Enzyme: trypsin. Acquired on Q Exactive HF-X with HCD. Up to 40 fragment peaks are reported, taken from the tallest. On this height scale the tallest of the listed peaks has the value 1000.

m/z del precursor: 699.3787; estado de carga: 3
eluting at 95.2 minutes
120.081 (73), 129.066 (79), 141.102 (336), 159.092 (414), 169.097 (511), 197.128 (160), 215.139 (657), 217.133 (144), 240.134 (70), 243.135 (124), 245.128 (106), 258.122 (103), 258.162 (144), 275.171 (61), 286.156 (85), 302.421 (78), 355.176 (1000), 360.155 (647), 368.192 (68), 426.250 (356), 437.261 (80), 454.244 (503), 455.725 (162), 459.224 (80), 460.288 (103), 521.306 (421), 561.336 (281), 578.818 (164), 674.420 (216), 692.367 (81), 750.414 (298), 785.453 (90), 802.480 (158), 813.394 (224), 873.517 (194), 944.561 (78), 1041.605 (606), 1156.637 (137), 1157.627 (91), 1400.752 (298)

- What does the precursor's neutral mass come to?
  Mass (neutral) 2095.114 Da, computed as (m/z − 1.00728) × 3.

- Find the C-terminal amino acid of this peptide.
  Lysine, i.e. K.

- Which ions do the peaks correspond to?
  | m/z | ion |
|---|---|
| 275.171 | y2 |
| 460.288 | y3 |
| 561.336 | y4 |
| 674.420 | y5 |
| 802.480 | y6 |
| 873.517 | y7 |
| 437.261 | y7(2+) |
| 944.561 | y8 |
| 1041.605 | y9 |
| 521.306 | y9(2+) |
| 1156.637 | y10 |
| 578.818 | y10(2+) |
| 1400.752 | y12 |
| 750.414 | y13(2+) |
| 243.135 | b2 |
| 785.453 | y6-NH3 |
| 692.367 | y12-NH3(2+) |
| 215.139 | a2 |
| 141.102 | int PA-CO |
| 169.097 | int PA |
| 197.128 | int VP |
| 217.133 | int PF-CO |
| 240.134 | int PAA |
| 245.128 | int PF |
| 258.122 | int AW |
| 258.162 | int WV-CO |
| 286.156 | int WV |
| 355.176 | int PAW |
| 360.155 | int PFD |
| 368.192 | int PAAQ |
| 454.244 | int PAWV |
| 459.224 | int VPFD |
| 120.081 | imm(F) |
| 159.092 | imm(W) |

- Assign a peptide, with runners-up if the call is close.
  EIPAWVPFDPAAQITK[+57.0215]QK (0.90)

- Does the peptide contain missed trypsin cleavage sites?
  None.

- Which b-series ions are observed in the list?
  b2.

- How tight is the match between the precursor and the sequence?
  Expected m/z 699.3774; deviation +1.9 ppm.